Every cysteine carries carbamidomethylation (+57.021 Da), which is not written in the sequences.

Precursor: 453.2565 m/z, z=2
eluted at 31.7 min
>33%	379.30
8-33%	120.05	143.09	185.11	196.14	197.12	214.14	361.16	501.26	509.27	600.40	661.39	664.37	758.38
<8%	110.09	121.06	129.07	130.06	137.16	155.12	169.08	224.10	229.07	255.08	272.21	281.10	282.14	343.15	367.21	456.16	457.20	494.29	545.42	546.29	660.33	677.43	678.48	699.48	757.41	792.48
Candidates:
- QIGIDPPR[+10.0083] (prob. 0.99)
Elemental formula: C33[13C]6H66N8[15N]4O12; Precursor error: -2.4 ppm; Share of listed intensity explained: 45%; Cleavages seen: 4 of 7; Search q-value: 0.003; Protein match: 26S proteasome regulatory subunit 6B (PSMC4, P43686); Protein positions: 193-200; Order not fixed by the main ion series: Q1-I2, G3-I4
Ions assigned: 185.11 is y1+ | 379.30 is y3+ | 494.29 is y4+ | 664.37 is y6+ | 361.16 is y3-H2O+ | 224.10 is b2-H2O+ | 281.10 is b3-H2O+ | 509.27 is b5-H2O+ | 214.14 is a2+

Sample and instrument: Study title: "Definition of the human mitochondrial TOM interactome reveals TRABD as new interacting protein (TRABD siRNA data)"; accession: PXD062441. The sample comes from Homo sapiens. Conditions of this sample: strain: HEK293 Flp-In T-REx; material: whole cell lysate; medium: SILAC DMEM high glucose with 10% dialyzed FBS; time: 72 h after siRNA transfection; silac mix: TRABD siRNA versus non-targeting siRNA. Digestion was done with trypsin. Precursors were fragmented using HCD; instrument: Orbitrap Ascend. Fragment m/z values are accurate only to about 0.5.